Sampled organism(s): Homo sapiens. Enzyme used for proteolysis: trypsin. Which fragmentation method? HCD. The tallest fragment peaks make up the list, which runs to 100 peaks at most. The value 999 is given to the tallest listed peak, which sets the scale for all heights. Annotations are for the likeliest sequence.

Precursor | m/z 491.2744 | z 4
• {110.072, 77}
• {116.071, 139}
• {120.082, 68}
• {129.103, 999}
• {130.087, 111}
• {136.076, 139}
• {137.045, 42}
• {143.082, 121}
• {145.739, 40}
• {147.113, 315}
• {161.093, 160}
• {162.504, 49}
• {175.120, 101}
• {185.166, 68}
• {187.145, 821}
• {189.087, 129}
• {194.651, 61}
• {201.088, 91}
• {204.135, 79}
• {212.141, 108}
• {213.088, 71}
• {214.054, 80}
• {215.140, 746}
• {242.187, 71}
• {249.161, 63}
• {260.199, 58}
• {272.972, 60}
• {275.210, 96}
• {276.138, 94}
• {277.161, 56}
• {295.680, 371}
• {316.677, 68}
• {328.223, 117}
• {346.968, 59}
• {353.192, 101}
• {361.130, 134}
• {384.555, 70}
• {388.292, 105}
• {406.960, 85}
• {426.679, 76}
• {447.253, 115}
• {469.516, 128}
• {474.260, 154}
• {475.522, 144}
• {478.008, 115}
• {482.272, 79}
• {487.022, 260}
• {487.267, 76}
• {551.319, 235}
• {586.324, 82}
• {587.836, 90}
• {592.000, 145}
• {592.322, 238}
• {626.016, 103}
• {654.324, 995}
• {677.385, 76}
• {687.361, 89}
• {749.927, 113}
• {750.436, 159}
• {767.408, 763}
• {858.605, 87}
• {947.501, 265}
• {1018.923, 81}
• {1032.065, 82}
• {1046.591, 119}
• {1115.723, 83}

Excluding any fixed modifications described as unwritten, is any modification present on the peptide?
Yes. To be listed: oxidation on M3.

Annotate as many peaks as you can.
{"y(1) +K": 147.113, "y(2) +K": 275.210, "y(3) +L": 388.292, "y(3)(2+)": 194.651, "y(5)(2+) +SD": 295.680, "y(6)(2+) +D": 353.192, "y(8) +LE": 947.501, "y(8)(2+)": 474.260, "y(9) +V": 1046.591, "y(10)(2+) +K": 587.836, "y(13)(2+) +PVQ": 749.927, "y(15)(3+) +M[Oxidation]K": 592.000, "y(16)(4+) +T": 469.516, "b(2) +ST": 189.087, "y(1)-H2O": 129.103, "y(1)-NH3": 130.087, "y(6)-H2O": 687.361, "a(2)": 161.093, "precursor-NH3(4+)": 487.022, "y(13)(2+) isotope": 750.436}

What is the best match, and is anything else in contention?
STM[Oxidation]KPVQKVLEDSDLKK
Est. probability: 99%